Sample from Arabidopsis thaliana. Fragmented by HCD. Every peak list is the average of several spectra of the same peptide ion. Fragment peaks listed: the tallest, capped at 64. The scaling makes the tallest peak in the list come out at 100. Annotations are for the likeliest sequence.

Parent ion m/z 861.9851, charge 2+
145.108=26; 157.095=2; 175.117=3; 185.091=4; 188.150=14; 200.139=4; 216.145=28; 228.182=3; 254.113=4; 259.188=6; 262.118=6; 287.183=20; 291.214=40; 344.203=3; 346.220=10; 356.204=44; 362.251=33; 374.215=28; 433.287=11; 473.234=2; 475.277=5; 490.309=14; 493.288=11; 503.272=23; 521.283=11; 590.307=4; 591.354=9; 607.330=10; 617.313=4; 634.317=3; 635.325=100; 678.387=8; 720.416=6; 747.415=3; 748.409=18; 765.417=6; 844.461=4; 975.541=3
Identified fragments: 291.214 y1+ +K[iTRAQ4plex]; 362.251 y2+ +A; 433.287 y3+ +A; 490.309 y4+ +G; 591.354 y5+ +T; 678.387 y6+ +S; 765.417 y7+ +S; 216.145 b1+ +[iTRAQ4plex]-A; 287.183 b2+ +A; 374.215 b3+ +S; 521.283 b4+ +F; 635.325 b5+ +N; 748.409 b6+ +I; 747.415 y7-H2O+; 356.204 b3-H2O+; 503.272 b4-H2O+; 617.313 b5-H2O+; 844.461 b7-NH3+; 188.150 a1+; 259.188 a2+; 346.220 a3+; 493.288 a4+; 607.330 a5+; 720.416 a6+; 157.095 int. PS-CO; 185.091 int. PS; 262.118 int. FN; 145.108 whole tag
Best match: [iTRAQ4plex]-AASFNIIPSSTGAAK[iTRAQ4plex]
Confidence: 99%
Calculated monoisotopic mass: 1721.9556 Da
Intensity explained: 93%
Stretches of unproven order: I7-P8